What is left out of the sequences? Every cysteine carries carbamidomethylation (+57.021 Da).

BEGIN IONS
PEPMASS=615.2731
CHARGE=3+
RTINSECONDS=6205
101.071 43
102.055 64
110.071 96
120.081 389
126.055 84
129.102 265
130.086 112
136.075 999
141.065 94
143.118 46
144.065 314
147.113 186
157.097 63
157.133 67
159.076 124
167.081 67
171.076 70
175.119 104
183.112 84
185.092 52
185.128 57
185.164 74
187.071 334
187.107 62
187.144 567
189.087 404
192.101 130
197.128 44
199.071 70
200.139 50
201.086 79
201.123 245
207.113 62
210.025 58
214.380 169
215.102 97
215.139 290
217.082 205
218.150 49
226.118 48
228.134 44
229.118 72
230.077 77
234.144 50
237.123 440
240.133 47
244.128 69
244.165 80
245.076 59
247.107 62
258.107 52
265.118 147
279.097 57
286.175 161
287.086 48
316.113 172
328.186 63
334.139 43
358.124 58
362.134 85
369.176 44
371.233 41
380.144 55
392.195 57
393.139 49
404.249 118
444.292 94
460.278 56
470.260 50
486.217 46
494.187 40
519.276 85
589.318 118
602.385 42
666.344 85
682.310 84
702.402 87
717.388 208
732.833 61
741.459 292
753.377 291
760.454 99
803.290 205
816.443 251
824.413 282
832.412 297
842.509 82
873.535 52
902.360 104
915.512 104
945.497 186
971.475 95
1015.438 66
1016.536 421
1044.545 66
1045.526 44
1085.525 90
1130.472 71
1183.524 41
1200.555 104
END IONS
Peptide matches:
1. DTYTYDNFASFDKEK 99%
PTMs: none; Molecular formula: C83H114N18O30; Calculated mass: 1842.7948 Da; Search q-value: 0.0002; Stretches of unproven order: D1-T2, K13-E14
Fragment ions:
147.113 y1
404.249 y3
519.276 y4
666.344 y5
753.377 y6
824.413 y7
971.475 y8
1085.525 y9
1200.555 y10
682.310 y11(2+)
732.833 y12(2+)
217.082 b2
380.144 b3
129.102 y1-18
130.086 y1-17
1183.524 y10-17
199.071 b2-18
362.134 b3-18
189.087 a2
393.139 int YDN
494.187 int TYDN
102.055 imm. E
120.081 imm. F
136.075 imm. Y

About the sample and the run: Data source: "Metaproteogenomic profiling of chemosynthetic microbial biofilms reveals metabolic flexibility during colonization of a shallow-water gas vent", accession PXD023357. The sample: organism: microbial mat metagenome (Epsilon- and Gammaproteobacteria); material: filamentous microbial biofilm; setting: shallow-water marine gas vent, about 3 m depth; extract: total protein, Laemmli buffer and urea, in-gel trypsin digest; method: label-free nanoLC-MS/MS, C18, Q Exactive HF, data-dependent acquisition. Digest: trypsin.